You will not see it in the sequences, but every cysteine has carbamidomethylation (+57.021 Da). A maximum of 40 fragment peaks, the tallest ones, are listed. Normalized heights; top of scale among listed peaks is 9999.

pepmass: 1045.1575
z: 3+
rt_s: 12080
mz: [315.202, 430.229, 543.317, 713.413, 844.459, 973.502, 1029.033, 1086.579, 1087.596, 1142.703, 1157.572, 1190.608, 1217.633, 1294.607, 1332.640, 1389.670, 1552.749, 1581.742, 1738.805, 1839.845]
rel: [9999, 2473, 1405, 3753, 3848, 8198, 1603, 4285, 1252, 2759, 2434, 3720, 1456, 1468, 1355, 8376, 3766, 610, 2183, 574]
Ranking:
#1 VKQGSGNFGYNAATGEYGDMIEMGILDPAK - good
PTMs: none
Monoisotopic mass: 3132.4532 Da
Error: -0.8 ppm
Explained intensity: 82%
Bond coverage: 13 of 29
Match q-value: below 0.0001
Source protein: Chaperonin GroEL (groEL, Q88N55)
Species: Pseudomonas putida
Order not shown by the fragments: V1-A13, G15-E16, G24-I25, P28-K30
Fragment matches: y3 at 315.202, y13 at 1389.670, y9 at 973.502, y10 at 1086.579, y8 at 844.459, y14 at 1552.749, y7 at 713.413, y4 at 430.229, y16 at 1738.805, b13 at 1294.607, y11 at 1217.633, y5 at 543.317, y12 at 1332.640, b16 at 1581.742, y17 at 1839.845

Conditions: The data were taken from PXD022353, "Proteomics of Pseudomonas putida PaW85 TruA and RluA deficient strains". Taxon: Pseudomonas putida KT2440. Conditions of this sample: strain: PaW85 (KT2440 isogenic); material: whole cells; genotype: wild type; medium: M9 glucose + casamino acids; time: mid-log phase. The protease used was trypsin. The instrument in this experiment was LTQ Orbitrap XL.